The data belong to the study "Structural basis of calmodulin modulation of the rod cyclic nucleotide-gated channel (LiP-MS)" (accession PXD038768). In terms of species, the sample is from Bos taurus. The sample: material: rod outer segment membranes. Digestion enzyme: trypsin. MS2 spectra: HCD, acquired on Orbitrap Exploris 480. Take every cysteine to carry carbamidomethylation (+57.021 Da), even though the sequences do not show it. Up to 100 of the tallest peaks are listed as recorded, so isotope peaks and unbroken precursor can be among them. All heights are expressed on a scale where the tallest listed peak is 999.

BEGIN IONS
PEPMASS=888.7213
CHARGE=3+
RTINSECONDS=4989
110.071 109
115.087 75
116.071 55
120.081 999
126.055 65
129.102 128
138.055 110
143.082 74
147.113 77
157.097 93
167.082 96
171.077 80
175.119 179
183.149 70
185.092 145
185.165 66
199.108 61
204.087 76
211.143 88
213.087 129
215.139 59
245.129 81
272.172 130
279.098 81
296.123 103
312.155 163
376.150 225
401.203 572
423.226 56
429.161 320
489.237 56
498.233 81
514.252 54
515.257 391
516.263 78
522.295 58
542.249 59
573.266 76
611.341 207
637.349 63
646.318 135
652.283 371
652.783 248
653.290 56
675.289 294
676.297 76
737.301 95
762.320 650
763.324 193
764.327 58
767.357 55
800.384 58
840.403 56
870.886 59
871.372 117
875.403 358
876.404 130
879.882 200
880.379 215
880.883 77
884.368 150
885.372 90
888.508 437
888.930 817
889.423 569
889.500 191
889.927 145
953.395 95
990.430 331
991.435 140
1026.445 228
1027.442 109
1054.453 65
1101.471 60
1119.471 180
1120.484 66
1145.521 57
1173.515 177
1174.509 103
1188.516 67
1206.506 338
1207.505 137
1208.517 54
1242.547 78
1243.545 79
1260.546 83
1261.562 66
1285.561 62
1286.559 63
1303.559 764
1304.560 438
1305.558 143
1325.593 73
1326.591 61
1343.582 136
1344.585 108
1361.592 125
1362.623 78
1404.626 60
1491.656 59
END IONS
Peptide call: AAFPLHDCNFSTPSEDLSCPNER - 0.99
Modifications: only the fixed ones | Elemental formula: C112H166N32O40S2 | Theoretical neutral mass: 2663.1381 Da | Backbone bonds with an ion: 14 of 22 | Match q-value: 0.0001 | Measured neutral mass: 2663.142 Da | Order not fixed by the main ion series: F3-H6, D7-N9, P20-E22
Peak annotations: y1 (175.119) | y4 (515.257) | y5 (675.289) | y6 (762.320) | y7 (875.403) | y8 (990.430) | y9 (1119.471) | y10 (1206.506) | y11 (1303.559) | y11(2+) (652.283) | b2 (143.082) | b6 (637.349) | b9 (1026.445) | b10 (1173.515) | b11 (1260.546) | b12 (1361.592) | y4-17 (498.233) | y9-18 (1101.471) | b11-18 (1242.547) | b12-18 (1343.582) | a2 (115.087) | a10 (1145.521) | internal-PS-28 (157.097) | internal-PS-18 (167.082) | internal-PL-28 (183.149) | internal-PS (185.092) | internal-TP (199.108) | internal-PL (211.143) | internal-FP (245.129) | internal-PSED (429.161) | internal-PSEDL (542.249) | internal-PLHDCN (737.301) | imm(H) (110.071) | imm(F) (120.081) | y4 iso1 (516.263) | y11(2+) iso1 (652.783) | y11(2+) iso2 (653.290) | y5 iso1 (676.297) | y6 iso1 (763.324) | y6 iso2 (764.327) | y7 iso1 (876.404) | y8 iso1 (991.435) | b9 iso1 (1027.442) | y9 iso1 (1120.484) | b10 iso1 (1174.509) | y10 iso1 (1207.505) | y10 iso2 (1208.517) | b11-18 iso1 (1243.545) | y11 iso1 (1304.560) | y11 iso2 (1305.558) | b12-18 iso1 (1344.585)